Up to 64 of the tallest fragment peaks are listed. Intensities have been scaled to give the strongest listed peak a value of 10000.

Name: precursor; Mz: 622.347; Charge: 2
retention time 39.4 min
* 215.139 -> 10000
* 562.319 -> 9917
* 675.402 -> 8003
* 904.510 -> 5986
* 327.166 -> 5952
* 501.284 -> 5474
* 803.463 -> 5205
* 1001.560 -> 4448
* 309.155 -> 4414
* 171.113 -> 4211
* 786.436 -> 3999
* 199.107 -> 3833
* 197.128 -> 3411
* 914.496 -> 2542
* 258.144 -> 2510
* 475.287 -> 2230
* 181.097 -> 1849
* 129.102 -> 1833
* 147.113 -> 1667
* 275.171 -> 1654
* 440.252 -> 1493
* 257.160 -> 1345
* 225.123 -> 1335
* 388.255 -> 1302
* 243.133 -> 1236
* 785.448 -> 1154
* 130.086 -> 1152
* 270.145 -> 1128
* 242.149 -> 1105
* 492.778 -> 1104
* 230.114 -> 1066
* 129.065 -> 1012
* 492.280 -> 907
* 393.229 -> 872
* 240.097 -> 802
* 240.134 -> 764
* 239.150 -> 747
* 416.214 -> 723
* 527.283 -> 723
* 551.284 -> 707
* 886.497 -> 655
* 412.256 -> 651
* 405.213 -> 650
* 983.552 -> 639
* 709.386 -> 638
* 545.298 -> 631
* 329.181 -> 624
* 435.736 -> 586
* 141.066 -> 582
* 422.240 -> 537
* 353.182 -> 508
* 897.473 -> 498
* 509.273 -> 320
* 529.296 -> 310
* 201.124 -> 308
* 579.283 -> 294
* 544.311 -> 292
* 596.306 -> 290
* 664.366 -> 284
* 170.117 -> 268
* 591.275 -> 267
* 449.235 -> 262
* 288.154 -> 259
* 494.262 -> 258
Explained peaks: 129.102 [y1-H2O], 130.086 [y1-NH3], 147.113 [y1], 171.113 [int(PT-CO)], 181.097 [int(PT-H2O)], 199.107 [int(PT)], 201.124 [int(IS)], 215.139 [a2], 225.123 [b2-H2O], 230.114 [int(TQ)], 242.149 [int(QI)], 243.133 [b2], 257.160 [y2-H2O], 258.144 [y2-NH3], 270.145 [int(ISS-H2O)], 275.171 [y2], 288.154 [int(ISS)], 309.155 [int(PTQ-H2O)], 327.166 [int(PTQ)], 329.181 [int(QIS)], 388.255 [y3], 393.229 [y7-H2O 2+], 416.214 [int(QISS)], 440.252 [int(LPTQ)], 475.287 [y4], 492.280 [y9-H2O 2+], 492.778 [y9-H2O 2+ 13C], 501.284 [y9 2+], 527.283 [int(PTQIS)], 544.311 [y5-H2O], 551.284 [b5-H2O], 562.319 [y5], 664.366 [b6-H2O], 675.402 [y6], 785.448 [y7-H2O], 786.436 [y7-NH3], 803.463 [y7], 886.497 [y8-H2O], 904.510 [y8], 983.552 [y9-H2O], 1001.560 [y9]
Shortlist:
1) ELPTQISSLQK (confidence 0.99)
Elemental formula: C54H94N14O19
Monoisotopic mass: 1242.6820 Da
Matched intensity: 86%
Backbone bonds with an ion: 9 of 10
Source protein: Ras suppressor protein 1 (RSU1, Q15404)
Residues: 77-87
Species: Homo sapiens
Order not fixed by the main ion series: E1-L2

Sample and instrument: The sample analysed here came from Homo sapiens. The spectra were recorded with HCD fragmentation.